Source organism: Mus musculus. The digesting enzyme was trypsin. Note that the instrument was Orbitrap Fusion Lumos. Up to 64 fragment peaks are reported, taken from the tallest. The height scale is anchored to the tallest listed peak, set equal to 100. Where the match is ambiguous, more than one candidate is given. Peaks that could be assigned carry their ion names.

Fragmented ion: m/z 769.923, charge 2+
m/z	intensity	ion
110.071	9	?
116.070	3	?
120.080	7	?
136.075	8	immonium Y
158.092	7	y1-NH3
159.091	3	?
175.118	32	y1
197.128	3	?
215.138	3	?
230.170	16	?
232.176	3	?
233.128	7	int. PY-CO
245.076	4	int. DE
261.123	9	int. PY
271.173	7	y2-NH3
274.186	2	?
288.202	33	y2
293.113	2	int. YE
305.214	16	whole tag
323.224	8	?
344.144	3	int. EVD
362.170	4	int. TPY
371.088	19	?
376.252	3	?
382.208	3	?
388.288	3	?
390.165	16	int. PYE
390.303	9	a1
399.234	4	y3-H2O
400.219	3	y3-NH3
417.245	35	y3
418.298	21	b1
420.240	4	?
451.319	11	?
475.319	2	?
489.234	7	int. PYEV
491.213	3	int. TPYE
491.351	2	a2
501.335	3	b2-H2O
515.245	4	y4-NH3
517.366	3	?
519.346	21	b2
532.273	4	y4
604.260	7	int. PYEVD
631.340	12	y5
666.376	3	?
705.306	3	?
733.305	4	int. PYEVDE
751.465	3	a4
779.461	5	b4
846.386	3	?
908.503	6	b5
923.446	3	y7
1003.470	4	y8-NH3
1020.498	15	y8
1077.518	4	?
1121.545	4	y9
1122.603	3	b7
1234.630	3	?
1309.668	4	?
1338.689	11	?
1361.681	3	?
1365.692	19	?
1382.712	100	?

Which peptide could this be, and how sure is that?
[TMTpro]-LTPYEVDELR
Confidence: 99%

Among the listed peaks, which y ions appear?
y1, y2, y3, y4, y5, y7, y8 and y9.